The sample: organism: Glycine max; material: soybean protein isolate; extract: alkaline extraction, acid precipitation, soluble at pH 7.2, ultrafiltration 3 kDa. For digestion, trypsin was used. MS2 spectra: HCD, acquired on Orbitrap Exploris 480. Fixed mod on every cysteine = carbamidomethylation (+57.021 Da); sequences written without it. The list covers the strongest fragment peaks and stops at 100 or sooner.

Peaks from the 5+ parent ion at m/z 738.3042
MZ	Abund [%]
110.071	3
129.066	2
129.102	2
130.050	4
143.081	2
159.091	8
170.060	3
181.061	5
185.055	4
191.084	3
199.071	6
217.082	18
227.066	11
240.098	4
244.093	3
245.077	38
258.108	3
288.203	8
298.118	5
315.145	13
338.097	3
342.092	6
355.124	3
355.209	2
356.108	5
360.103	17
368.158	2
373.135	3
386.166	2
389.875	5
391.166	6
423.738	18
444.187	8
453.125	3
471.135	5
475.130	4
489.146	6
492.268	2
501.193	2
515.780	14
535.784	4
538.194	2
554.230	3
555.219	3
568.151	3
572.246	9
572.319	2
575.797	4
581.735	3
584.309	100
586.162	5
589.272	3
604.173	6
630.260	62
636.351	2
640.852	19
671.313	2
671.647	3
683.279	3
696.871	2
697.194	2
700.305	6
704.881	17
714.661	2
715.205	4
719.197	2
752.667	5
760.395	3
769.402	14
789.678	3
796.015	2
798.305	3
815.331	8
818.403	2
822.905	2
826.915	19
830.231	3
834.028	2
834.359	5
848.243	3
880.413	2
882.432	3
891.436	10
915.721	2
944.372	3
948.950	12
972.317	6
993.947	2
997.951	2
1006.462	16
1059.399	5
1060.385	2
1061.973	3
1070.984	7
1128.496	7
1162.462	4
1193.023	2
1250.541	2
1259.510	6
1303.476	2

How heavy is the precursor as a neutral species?
3686.485 Da = 5 × (m/z − 1.00728).

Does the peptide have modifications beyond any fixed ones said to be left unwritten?
The answer is no.

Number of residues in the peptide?
A total of 30 residues.

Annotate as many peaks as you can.
584.309 y10(2+) | 245.077 internal-DE | 640.852 y11(2+) | 826.915 y14(2+) | 217.082 internal-DE-CO | 423.738 y7(2+) | 704.881 y12(2+) | 360.103 internal-DED | 1006.462 y17(2+) | 769.402 y13(2+) | 315.145 b2 | 948.950 y16(2+) | 227.066 internal-DE-H2O | 891.436 y15(2+) | 572.246 b4 | 159.091 imm(W) | 444.187 b3 | 815.331 b6 | 1128.496 y19(2+) | 1070.984 y18(2+) | 700.305 b5 | 489.146 internal-DEDE | 342.092 internal-DED-H2O | 298.118 b2-NH3 | 389.875 y10(3+) | 1059.399 b8 | 834.359 y21(3+) iso1 | 752.667 y19(3+) | 535.784 y9(2+) | 475.130 internal-DEDD | 575.797 y10-NH3(2+) | 240.098 internal-QE-H2O | 760.395 y13-H2O(2+) | 798.305 b6-NH3 | 671.647 y17(3+) iso1 | 110.071 imm(H) | 555.219 b4-NH3 | 244.093 internal-QD | 554.230 b4-H2O | 258.108 internal-QE | 944.372 b7 | 1061.973 y18-H2O(2+) | 683.279 b5-NH3 | 882.432 y15-H2O(2+) | 355.124 internal-QDE-H2O | 373.135 internal-QDE | 1193.023 y20(2+) | 492.268 y8(2+) | 834.028 y21(3+) | 818.403 y14-NH3(2+) | 997.951 y17-NH3(2+) | 671.313 y17(3+) | 386.166 internal-QEQ | 368.158 internal-QEQ-H2O | 1303.476 b10 | 1250.541 y21(2+) | 501.193 internal-EQQD

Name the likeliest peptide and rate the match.
1) WQEQQDEDEDEDEDDEDEQIPSHPPRRPSH (confidence 99%)

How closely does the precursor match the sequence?
The deviation from the calculated m/z of 738.3053 is -1.5 ppm.

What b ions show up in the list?
b2, b3, b4, b5, b6, b7, b8 and b10.

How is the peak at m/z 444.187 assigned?
The peak at m/z 444.187 is assigned to b3, which represents the first 3 residues (WQE), charge 1+.

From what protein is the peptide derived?
Glycinin G4 (GY4, P02858, Glycine max), residues 276 to 305.